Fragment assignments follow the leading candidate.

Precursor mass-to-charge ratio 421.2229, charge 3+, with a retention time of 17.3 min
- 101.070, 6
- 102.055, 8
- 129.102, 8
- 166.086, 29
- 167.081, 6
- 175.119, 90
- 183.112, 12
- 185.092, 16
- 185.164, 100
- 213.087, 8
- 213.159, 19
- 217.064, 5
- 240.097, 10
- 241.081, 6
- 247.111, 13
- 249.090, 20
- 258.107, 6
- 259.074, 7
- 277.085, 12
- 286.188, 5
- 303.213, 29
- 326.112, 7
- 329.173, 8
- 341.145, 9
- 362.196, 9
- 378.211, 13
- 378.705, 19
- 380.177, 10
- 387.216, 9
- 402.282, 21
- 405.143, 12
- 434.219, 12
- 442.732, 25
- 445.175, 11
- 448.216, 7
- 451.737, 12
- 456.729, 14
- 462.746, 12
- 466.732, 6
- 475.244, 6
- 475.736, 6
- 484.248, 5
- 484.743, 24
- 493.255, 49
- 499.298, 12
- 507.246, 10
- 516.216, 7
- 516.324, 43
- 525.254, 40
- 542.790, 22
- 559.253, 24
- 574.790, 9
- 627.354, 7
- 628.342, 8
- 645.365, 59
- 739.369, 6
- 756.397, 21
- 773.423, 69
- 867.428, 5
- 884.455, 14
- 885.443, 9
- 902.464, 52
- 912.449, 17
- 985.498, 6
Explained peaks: 101.070 Imm-Q; 102.055 Imm-E; 175.119 y1; 185.164 a2; 213.159 b2; 240.097 int. EQ-H2O; 247.111 int. VM[Oxidation]; 249.090 int. M[Oxidation]E-CO; 258.107 int. EQ; 259.074 int. M[Oxidation]E-H2O; 277.085 int. M[Oxidation]E; 286.188 y2-NH3; 303.213 y2; 378.211 y6-H2O++; 378.705 y6-NH3++; 387.216 y6++; 402.282 y3; 405.143 int. M[Oxidation]EQ; 442.732 y7-H2O++; 451.737 y7++; 493.255 y8-CH4SO++; 499.298 y4-NH3; 516.324 y4; 525.254 y8++; 542.790 y9-CH4SO++; 574.790 y9++; 627.354 y5-H2O; 628.342 y5-NH3; 645.365 y5; 756.397 y6-NH3; 773.423 y6; 884.455 y7-H2O; 885.443 y7-NH3; 902.464 y7; 985.498 y8-CH4SO
ID: LVM[Oxidation]EQENVKR [secure]
Theoretical neutral mass: 1260.6496 Da
Precursor error: -2.2 ppm
Intensity explained: 74%
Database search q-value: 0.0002
Measured neutral mass: 1260.647 Da
Residues the ladder does not order: none

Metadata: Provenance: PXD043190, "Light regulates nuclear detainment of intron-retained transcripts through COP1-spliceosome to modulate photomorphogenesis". The biological material was derived from Arabidopsis thaliana. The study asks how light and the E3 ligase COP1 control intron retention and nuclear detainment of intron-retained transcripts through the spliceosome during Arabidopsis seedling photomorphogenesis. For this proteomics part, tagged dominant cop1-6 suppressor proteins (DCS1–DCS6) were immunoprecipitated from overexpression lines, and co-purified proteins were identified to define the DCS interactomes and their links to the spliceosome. Conditions of this sample: genotype: DCS2 overexpression (YFP tag); treatment: immunoprecipitation bait DCS2 (YFP tag). Protease for the digest: trypsin. Instrument: Orbitrap Fusion, HCD.